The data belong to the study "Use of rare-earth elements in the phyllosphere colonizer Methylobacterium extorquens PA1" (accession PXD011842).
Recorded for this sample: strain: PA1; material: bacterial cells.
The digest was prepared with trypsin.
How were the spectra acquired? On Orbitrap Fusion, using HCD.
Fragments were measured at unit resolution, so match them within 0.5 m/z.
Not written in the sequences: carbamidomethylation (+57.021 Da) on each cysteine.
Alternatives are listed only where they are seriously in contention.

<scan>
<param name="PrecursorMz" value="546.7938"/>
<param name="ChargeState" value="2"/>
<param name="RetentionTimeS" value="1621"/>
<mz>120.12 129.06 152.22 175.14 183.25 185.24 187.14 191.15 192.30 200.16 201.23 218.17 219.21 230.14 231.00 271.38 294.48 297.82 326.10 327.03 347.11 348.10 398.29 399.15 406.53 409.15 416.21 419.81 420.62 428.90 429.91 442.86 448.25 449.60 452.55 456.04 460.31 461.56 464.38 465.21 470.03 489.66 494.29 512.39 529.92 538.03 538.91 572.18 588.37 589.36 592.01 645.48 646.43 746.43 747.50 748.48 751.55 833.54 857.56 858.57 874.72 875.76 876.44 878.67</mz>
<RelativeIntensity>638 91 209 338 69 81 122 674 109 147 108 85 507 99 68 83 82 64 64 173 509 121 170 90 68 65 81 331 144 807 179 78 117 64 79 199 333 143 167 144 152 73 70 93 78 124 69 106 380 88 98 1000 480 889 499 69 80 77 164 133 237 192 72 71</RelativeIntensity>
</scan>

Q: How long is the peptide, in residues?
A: Length: 11 residues.

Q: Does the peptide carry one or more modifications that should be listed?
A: The answer is no.

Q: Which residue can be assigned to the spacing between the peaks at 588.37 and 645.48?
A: Spacing 57.11 -> glycine (G), residue mass 57.02.

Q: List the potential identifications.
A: FAQTGGAITAR [firm]

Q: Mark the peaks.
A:
ion	m/z
y1	175.14
a2	191.15
b2	219.21
b3 or y3	347.11
b4	448.25
y4	460.31
precursor-H2O 2+	538.03
y6	588.37
y6 iso1	589.36
y7	645.48
y7 iso1	646.43
y8	746.43
y8 iso1	747.50
y9-NH3	857.56
y9	874.72

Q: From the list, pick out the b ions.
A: b2 and b4.

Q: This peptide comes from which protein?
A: Apolipoprotein A1/A4/E (TK0001_0848, A0A2N9AJV8), residues 457 to 467; number of other genes with the same peptide: 1.

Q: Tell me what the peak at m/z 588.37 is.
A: m/z 588.37 is identified as y6, representing the last 6 residues (GAITAR), charge 1+.

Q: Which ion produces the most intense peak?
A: m/z 645.48: y7, the last 7 residues (GGAITAR), charge 1+.